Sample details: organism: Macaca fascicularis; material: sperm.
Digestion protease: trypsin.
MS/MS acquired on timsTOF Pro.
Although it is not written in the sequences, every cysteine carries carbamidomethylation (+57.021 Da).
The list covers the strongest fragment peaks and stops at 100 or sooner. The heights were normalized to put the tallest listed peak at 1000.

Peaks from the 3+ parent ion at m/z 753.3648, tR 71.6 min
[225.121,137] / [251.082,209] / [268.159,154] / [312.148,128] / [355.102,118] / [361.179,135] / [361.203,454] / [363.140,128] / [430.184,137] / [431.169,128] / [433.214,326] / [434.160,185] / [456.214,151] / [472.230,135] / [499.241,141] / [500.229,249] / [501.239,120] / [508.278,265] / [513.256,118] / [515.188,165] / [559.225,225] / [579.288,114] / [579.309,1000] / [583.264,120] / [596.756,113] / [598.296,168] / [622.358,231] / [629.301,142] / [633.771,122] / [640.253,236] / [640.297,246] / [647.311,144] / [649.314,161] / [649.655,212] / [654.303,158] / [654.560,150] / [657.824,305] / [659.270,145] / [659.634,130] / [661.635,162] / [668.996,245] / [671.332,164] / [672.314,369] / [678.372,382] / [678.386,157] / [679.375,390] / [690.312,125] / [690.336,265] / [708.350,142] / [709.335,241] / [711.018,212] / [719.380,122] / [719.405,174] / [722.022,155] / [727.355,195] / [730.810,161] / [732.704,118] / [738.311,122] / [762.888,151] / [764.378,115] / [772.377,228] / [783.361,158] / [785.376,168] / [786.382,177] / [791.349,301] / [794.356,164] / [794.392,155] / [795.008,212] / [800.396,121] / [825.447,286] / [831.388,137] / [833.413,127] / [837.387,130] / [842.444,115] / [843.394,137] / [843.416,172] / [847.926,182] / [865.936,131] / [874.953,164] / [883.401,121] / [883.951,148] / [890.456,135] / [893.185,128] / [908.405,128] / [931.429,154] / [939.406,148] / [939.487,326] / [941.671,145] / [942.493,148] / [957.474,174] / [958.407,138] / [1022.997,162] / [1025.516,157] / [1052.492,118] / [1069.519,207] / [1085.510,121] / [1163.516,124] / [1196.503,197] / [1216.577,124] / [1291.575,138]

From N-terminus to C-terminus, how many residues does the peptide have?
19 residues in total.

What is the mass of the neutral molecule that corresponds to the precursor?
Take the m/z, subtract 1.00728, multiply what remains by 3, and you get 2257.073 Da.

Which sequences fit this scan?
* ATEEQLK[+43.0058]TVM[+15.9949]ENFVAFVDK, high

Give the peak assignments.
m/z 579.309: y5
m/z 361.203: y3
m/z 672.314: b6
m/z 939.487: y8
m/z 657.824: y11^2
m/z 825.447: y7
m/z 508.278: y4
m/z 500.229: internal-EEQL
m/z 559.225: b5
m/z 843.416: b7
m/z 785.376: y13-NH3^2
m/z 649.314: y11-NH3^2
m/z 654.303: b6-H2O
m/z 678.386: y6
m/z 1025.516: b9-H2O
m/z 708.350: y12^2
m/z 831.388: b14-H2O^2
m/z 431.169: b4
m/z 1085.510: y18-NH3^2
m/z 513.256: b9-H2O^2

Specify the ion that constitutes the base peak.
Ion y5 is the peak at m/z 579.309: the last 5 residues (AFVDK), charge 1+.

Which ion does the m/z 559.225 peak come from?
m/z 559.225 is labelled b5, which refers to the first 5 residues (ATEEQ), charge 1+.

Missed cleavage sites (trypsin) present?
None.

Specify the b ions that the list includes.
b4, b5, b6 and b7.